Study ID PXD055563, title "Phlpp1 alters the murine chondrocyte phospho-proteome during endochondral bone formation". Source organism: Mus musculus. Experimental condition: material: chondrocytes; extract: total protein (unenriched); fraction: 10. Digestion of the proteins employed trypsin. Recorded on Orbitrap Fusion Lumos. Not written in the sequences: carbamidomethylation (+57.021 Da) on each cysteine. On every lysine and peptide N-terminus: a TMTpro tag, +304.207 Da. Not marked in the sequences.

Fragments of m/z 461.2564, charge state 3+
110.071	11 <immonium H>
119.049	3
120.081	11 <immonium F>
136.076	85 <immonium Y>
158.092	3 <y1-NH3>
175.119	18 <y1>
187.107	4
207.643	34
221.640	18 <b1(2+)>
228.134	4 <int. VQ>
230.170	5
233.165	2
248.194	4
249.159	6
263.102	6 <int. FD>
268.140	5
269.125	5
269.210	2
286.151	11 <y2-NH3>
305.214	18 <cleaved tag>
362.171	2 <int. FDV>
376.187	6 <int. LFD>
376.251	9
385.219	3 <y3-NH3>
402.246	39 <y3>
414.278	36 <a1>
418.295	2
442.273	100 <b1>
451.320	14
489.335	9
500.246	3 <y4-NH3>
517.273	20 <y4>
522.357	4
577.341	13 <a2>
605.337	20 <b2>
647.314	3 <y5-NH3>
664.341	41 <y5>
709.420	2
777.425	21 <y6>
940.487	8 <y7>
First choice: HYLFDVQR
Estimated confidence: 99%
Mods: only the fixed ones
Elemental formula: C58[13C]7H97N15[15N]2O16
Calculated mass: 1380.7475 Da
Matched intensity: 82%
Backbone bonds with an ion: 6 of 7
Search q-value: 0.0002
Source protein: ATP synthase peripheral stalk subunit b, mitochondrial (Atp5pb, Q9CQQ7)
Protein positions: 164-171
Species: Mus musculus